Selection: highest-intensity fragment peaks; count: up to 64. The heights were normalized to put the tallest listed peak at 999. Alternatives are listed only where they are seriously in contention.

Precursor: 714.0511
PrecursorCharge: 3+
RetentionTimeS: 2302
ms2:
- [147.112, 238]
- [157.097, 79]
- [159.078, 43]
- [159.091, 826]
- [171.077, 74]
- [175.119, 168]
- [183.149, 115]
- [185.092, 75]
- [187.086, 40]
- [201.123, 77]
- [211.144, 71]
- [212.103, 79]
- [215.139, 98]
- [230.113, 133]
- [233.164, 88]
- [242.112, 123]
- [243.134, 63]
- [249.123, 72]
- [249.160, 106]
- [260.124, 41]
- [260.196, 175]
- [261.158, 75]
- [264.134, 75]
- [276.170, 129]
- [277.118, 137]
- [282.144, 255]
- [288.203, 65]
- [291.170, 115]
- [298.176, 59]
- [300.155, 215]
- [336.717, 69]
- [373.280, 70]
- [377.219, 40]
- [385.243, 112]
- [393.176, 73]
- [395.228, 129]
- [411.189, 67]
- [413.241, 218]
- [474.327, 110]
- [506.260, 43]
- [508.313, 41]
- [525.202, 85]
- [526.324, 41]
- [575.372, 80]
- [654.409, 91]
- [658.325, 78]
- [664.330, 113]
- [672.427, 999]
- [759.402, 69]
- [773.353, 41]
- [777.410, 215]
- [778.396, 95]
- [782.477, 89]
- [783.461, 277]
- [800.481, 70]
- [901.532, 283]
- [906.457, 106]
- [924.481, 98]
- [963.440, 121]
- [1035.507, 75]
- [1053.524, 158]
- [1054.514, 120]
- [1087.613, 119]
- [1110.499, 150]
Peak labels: [(147.11, "y1"), (260.20, "y2"), (373.28, "y3"), (474.33, "y4"), (575.37, "y5"), (672.43, "y6"), (336.72, "y6^2"), (800.48, "y7"), (901.53, "y8"), (1087.61, "y9"), (276.17, "b2"), (377.22, "b3"), (664.33, "b6"), (777.41, "b7"), (924.48, "b8"), (1053.52, "b9"), (782.48, "y7-H2O"), (783.46, "y7-NH3"), (759.40, "b7-H2O"), (1035.51, "b9-H2O"), (159.08, "int TG"), (212.10, "int TQ-H2O"), (215.14, "int TI"), (230.11, "int TQ"), (233.16, "int LF-CO"), (242.11, "int TTG-H2O"), (243.13, "int EL"), (249.12, "int FE-CO"), (260.12, "int TTG"), (261.16, "int LF"), (277.12, "int FE"), (282.14, "int GEL-H2O"), (300.16, "int GEL"), (413.24, "int PTTI"), (526.32, "int PTTIL"), (159.09, "imm. W")]
Sequence: FKTTGELFEWTQPTTILK (0.99)
PTMs: none
Theoretical neutral mass: 2139.1252 Da
Share of listed intensity explained: 71%
Backbone bonds with an ion: 14 of 17
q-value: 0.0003
Observed mass: 2139.131 Da
Order not shown by the fragments: F1-K2, T4-E6

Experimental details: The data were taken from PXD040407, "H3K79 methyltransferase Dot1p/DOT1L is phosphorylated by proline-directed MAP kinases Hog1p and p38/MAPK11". Material from Saccharomyces cerevisiae was analysed. Peptides analysed by nano-LC-MS/MS with HCD on an Orbitrap (Q Exactive). The digest was prepared with trypsin. Instrument used: Q Exactive HF.